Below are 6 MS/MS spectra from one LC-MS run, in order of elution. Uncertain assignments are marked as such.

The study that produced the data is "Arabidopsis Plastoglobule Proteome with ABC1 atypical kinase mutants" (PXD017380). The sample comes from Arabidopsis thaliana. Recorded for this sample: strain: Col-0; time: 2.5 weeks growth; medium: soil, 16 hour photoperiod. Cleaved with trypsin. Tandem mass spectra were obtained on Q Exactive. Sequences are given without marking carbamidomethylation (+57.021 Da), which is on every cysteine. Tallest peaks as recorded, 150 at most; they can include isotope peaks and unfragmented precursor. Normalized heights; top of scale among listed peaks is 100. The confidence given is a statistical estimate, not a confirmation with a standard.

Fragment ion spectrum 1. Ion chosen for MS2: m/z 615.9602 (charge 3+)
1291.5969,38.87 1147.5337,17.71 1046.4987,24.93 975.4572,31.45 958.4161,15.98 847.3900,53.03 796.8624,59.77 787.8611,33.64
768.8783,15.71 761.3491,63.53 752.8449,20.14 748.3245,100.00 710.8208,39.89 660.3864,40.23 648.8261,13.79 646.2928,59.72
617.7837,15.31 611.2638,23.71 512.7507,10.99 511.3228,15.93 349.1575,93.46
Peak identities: none made
What it could be: none found

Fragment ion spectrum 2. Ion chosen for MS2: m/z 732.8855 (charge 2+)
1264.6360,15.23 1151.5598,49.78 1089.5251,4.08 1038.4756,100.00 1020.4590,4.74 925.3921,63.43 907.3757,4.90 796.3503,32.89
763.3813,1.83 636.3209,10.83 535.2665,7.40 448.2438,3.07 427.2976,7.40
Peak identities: y3 +CVR[+14.0157] at 448.2438, y4 +S at 535.2665, y5 +T at 636.3209, y6 +C at 796.3503, y7 +E at 925.3921, y8 +L at 1038.4756, y9 +I at 1151.5598, y10 +I at 1264.6360, b4 at 427.2976, y7-H2O at 907.3757, y8-H2O at 1020.4590
What it could be:
* VTIILECTSCVR[+14.0157] (fairly confident, 85%)
* another sequence or form (doubtful, 15%)
Mods: methylation on R12 | Precursor mass error: +6.0 ppm

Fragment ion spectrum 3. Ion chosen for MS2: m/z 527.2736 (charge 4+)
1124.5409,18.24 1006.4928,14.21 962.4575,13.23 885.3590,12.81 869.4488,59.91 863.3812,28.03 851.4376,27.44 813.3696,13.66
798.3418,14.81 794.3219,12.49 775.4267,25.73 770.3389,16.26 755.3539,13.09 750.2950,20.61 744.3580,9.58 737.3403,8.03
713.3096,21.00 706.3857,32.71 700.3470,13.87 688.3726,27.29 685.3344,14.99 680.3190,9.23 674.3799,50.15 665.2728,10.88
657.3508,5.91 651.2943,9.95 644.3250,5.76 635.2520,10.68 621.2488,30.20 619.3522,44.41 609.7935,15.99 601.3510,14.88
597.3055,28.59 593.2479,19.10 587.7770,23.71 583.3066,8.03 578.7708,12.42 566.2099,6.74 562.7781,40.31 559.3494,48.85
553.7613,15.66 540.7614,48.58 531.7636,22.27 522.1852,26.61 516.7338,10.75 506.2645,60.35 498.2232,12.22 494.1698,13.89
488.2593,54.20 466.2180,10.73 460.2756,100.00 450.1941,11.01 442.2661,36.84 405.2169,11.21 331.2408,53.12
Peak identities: y3 +LAK at 331.2408, y4 +E at 460.2756, y5 +V at 559.3494, y6 +D at 674.3799, y7 +T at 775.4267, y10 +PD[+23.9581]L at 1124.5409, y10^2 at 562.7781, y13^2 +SYL at 744.3580, y15^2 +TL at 851.4376, b3 +KFE at 405.2169, b4 +T at 506.2645, b5 +L at 619.3522, b6 +S at 706.3857, b7 +Y at 869.4488, b10^2 +LPD[+23.9581] at 609.7935, y4-H2O at 442.2661, y6-NH3 at 657.3508, b4-H2O at 488.2593, b6-H2O at 688.3726, int PD[+23.9581]LTD at 566.2099
What it could be:
* KFETLSYLPDLTDVELAK + an aluminium ion in place of three protons (+23.958 Da) (site open) (fairly confident, 90%)

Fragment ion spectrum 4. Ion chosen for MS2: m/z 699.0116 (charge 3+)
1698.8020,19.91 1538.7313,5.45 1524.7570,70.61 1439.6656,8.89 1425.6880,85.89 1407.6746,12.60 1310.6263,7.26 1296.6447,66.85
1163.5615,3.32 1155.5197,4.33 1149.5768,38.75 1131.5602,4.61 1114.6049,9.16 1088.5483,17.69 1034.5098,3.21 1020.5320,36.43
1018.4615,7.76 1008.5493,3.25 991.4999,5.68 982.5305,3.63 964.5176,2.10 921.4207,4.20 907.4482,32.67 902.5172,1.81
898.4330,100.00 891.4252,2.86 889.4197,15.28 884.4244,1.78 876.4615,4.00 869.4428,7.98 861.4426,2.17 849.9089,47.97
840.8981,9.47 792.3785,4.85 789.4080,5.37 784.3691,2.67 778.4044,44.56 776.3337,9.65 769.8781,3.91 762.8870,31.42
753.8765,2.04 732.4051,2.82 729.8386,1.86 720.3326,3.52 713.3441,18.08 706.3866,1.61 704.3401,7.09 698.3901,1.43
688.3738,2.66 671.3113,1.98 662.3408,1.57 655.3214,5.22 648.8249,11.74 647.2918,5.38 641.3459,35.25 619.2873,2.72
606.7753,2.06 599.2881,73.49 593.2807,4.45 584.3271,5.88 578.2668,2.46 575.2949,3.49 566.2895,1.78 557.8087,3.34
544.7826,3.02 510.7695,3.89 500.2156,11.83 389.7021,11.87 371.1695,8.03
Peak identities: none made
What it could be: none found

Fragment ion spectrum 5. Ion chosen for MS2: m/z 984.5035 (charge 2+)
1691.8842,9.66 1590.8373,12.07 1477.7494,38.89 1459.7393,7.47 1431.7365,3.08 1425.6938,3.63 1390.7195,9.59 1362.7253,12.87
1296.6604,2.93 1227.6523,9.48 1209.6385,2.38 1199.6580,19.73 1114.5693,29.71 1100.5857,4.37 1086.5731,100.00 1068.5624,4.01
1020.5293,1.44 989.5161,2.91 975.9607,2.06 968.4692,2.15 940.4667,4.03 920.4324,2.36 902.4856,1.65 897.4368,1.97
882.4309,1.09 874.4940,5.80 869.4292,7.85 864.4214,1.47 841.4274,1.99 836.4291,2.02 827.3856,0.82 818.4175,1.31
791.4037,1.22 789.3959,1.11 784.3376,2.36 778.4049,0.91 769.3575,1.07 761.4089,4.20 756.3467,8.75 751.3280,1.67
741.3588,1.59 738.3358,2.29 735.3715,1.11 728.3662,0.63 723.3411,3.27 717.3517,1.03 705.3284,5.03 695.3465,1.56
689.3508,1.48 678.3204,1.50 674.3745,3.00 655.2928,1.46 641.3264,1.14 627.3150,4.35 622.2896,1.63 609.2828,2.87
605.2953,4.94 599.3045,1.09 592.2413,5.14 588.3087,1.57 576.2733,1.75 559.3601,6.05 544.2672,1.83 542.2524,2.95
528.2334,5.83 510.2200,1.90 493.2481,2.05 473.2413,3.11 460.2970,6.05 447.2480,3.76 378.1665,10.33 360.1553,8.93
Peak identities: y6 at 674.3745, y7 +S at 761.4089, y8 +L at 874.4940, y9 +D at 989.5161, y10 +P at 1086.5731, y11 +L at 1199.6580, y12 +Y at 1362.7253, y13 +S[+27.9949] at 1477.7494, y14 +L at 1590.8373, y15 +T at 1691.8842, b3 +FET at 378.1665, b7 at 882.4309, y10-H2O at 1068.5624, y13-H2O at 1459.7393, b3-H2O at 360.1553, b4-H2O at 473.2413, b6-H2O at 751.3280, b7-H2O at 864.4214, int PDLSD at 528.2334
What it could be:
* FETLS[+27.9949]YLPDLSDVELAK (fairly confident, 85%)
* another sequence or form (doubtful, 15%)
Mods: formylation on S5 | Precursor mass error: +7.6 ppm

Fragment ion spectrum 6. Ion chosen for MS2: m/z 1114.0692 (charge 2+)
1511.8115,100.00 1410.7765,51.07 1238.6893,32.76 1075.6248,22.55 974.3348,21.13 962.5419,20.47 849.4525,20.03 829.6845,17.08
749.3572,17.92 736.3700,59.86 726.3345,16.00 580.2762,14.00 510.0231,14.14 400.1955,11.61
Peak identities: y4 at 580.2762, y6 +GV at 736.3700, y7 +L at 849.4525, y8 +L at 962.5419, y9 +L at 1075.6248, y10 +Y at 1238.6893, y12 +TA at 1410.7765, y13 +T at 1511.8115
What it could be:
* SDVDGELTTAYLLLGVW[+31.9898]SQK (tentative, 40%)
* another sequence or form (tentative, 60%)